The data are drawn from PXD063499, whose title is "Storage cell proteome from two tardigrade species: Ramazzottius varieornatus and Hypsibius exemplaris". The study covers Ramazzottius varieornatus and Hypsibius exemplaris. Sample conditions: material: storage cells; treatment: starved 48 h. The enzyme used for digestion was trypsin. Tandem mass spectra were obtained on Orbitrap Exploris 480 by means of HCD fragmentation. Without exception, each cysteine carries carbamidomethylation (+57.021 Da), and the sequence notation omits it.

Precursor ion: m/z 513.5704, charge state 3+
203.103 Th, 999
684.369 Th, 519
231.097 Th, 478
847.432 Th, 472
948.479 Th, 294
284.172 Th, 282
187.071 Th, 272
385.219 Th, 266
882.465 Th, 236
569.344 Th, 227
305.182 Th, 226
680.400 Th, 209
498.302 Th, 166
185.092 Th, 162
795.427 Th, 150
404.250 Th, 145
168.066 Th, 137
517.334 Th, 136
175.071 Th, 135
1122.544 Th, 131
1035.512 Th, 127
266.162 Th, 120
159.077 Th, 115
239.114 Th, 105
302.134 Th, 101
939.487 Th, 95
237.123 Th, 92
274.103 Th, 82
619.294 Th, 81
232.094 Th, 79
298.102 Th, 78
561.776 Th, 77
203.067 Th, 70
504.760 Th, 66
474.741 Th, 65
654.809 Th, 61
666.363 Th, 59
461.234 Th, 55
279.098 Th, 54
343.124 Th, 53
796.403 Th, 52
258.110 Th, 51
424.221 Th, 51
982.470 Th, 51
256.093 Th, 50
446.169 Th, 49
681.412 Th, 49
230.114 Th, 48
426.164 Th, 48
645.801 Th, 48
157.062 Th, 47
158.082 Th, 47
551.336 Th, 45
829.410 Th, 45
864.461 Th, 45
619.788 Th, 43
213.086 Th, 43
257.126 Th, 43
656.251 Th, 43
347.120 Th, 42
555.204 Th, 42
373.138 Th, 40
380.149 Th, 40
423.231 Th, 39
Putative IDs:
#1 TEADSSTYDALTHK: 99%
PTMs: none
Precursor error: -0.2 ppm
Explained intensity: 68%
Bonds covered: 11 of 13
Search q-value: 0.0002
Order taken from the database: T1-E2, H13-K14
Matched peaks: a2 203.103, y6 684.369, b2 231.097, y7 847.432, y8 948.479, y2 284.172, int(AD) 187.071, y3 385.219, y5 569.344, y4 498.302, int(SS) 175.071, y10 1122.544, y9 1035.512, y2-H2O 266.162, int(AD-CO) 159.077, int(TH) 239.114, b3 302.134, int(ADS) 274.103, y11^2+ 619.294, y10^2+ 561.776, int(DS) 203.067, y8^2+ 474.741, y12^2+ 654.809, y6-H2O 666.363, int(YD) 279.098, y7^2+ 424.221, int(ADS-H2O) 256.093, y12-H2O^2+ 645.801, int(SS-H2O) 157.062, y5-H2O 551.336, y7-H2O 829.410, b2-H2O 213.086, int(TYD) 380.149